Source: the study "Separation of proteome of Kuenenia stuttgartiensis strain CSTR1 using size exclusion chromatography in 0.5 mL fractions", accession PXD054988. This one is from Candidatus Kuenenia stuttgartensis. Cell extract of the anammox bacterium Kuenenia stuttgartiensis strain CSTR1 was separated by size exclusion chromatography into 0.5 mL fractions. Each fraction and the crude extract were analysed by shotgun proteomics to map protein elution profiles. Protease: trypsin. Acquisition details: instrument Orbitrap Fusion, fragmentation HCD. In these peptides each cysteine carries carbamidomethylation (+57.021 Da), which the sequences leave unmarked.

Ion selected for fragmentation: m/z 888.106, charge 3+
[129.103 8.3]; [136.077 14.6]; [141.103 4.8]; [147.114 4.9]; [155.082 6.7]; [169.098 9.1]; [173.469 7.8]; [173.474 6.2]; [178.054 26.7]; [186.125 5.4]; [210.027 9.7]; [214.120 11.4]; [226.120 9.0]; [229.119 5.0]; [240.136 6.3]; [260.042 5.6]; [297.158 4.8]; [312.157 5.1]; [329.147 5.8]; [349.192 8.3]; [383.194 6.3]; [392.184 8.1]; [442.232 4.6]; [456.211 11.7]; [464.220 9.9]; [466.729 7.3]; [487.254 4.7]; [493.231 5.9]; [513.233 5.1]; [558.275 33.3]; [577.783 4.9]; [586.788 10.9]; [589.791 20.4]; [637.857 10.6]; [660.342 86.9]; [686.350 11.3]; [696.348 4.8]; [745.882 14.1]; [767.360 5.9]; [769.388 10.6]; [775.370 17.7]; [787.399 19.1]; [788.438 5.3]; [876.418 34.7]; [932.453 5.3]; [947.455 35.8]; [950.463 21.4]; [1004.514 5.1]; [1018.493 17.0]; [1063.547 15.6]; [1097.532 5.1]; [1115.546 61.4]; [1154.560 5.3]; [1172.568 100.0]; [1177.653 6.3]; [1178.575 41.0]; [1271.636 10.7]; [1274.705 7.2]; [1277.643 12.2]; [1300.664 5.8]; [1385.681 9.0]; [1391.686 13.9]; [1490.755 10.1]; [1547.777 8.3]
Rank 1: KQTEAGATYLDVNVGPAATDPVDAMK (confidence 99%)
Calculated monoisotopic mass: 2661.2956 Da
Explained intensity: 88%
Bond coverage: 18 of 25
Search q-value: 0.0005
From protein: 5-methyltetrahydrofolate:corrinoid/iron-sulfur protein co-methyltransferase (acsE, Q1PYX7)
Position in protein: 33-58
Neutral mass: 2661.296 Da
Order not shown by the fragments: K1-E4, A5-A7, P21-V22, A24-M25
Assignments:
[129.103 8.3] (y1-H2O); [136.077 14.6] (imm Y); [141.103 4.8] (int(PA-CO)); [147.114 4.9] (y1); [155.082 6.7] (int(GP)); [169.098 9.1] (int(PA)); [173.469 7.8] (unknown); [173.474 6.2] (unknown); [178.054 26.7] (unknown); [186.125 5.4] (int(VN-CO)); [210.027 9.7] (unknown); [214.120 11.4] (int(VN)); [226.120 9.0] (int(GPA)); [229.119 5.0] (int(LD)); [240.136 6.3] (b2-NH3); [260.042 5.6] (unknown); [297.158 4.8] (int(GPAA)); [312.157 5.1] (int(DPV)); [329.147 5.8] (int(DVN)); [349.192 8.3] (y3); [383.194 6.3] (int(PVDA)); [392.184 8.1] (int(YLD)); [442.232 4.6] (int(LDVN)); [456.211 11.7] (int(PAATD)); [464.220 9.9] (y4); [466.729 7.3] (b9-H2O^2); [487.254 4.7] (b4); [493.231 5.9] (int(TYLD)); [513.233 5.1] (unknown); [558.275 33.3] (y11^2); [577.783 4.9] (y12-H2O^2); [586.788 10.9] (y12^2); [589.791 20.4] (b11^2); [637.857 10.6] (unknown); [660.342 86.9] (y6); [686.350 11.3] (b7); [696.348 4.8] (b13^2); [745.882 14.1] (b14^2); [767.360 5.9] (unknown); [769.388 10.6] (b8-H2O); [775.370 17.7] (y7); [787.399 19.1] (b8); [788.438 5.3] (unknown); [876.418 34.7] (y8); [932.453 5.3] (b9-H2O); [947.455 35.8] (y9); [950.463 21.4] (b9); [1004.514 5.1] (unknown); [1018.493 17.0] (y10); [1063.547 15.6] (b10); [1097.532 5.1] (y11-H2O); [1115.546 61.4] (y11); [1154.560 5.3] (y12-H2O); [1172.568 100.0] (y12); [1177.653 6.3] (unknown); [1178.575 41.0] (b11); [1271.636 10.7] (y13); [1274.705 7.2] (unknown); [1277.643 12.2] (b12); [1300.664 5.8] (unknown); [1385.681 9.0] (y14); [1391.686 13.9] (b13); [1490.755 10.1] (b14); [1547.777 8.3] (b15)